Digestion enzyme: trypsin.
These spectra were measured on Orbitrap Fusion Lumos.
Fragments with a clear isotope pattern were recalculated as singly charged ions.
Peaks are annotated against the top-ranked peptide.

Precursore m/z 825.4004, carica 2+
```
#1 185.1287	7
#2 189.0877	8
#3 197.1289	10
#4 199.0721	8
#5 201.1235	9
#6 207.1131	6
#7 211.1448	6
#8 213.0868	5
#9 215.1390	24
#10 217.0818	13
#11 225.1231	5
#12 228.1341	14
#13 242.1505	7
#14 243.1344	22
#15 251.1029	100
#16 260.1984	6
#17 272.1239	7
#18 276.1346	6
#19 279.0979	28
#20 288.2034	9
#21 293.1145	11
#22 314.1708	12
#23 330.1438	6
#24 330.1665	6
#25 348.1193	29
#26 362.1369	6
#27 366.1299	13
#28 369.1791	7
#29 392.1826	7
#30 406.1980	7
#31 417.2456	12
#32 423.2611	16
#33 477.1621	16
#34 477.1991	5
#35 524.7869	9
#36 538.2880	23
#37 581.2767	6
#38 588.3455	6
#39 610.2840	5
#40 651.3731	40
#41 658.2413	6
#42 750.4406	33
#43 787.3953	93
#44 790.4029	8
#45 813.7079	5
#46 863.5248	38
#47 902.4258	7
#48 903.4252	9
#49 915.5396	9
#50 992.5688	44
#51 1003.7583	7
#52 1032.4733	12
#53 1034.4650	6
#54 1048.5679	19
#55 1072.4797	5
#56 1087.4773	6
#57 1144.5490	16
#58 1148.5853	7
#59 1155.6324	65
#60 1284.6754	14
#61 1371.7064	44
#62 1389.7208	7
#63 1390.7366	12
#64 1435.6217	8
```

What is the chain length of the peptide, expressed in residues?
Peptide length = 13 residues.

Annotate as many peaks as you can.
y2 +LK	260.1984
y3 +Y	423.2611
y4 +D	538.2880
y5 +L	651.3731
y6 +V	750.4406
y7 +L	863.5248
y8 +E	992.5688
y9 +Y	1155.6324
y10 +E	1284.6754
y11 +S	1371.7064
b2 +DY	279.0979
b3 +S	366.1299
b5 +EY	658.2413
b3-18	348.1193
b4-18	477.1621
a2	251.1029
int. SE-28	189.0877
int. SE-18	199.0721
int. EL-28	215.1390
int. SE	217.0818
int. EL-18	225.1231
int. EL	243.1344
int. EY	293.1145
int. LDY	392.1826
int. YEL	406.1980

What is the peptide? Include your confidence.
DYSEYELVLDYLK (99%)

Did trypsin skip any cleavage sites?
Missed cleavages: none.

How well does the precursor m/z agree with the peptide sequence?
The error is -0.6 ppm relative to the theoretical m/z of 825.4009.

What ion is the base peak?
At m/z 251.1029: a2, corresponding to the first 2 residues (DY), charge 1+, minus CO.

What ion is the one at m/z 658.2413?
The m/z 658.2413 peak is b5, meaning the first 5 residues (DYSEY), charge 1+.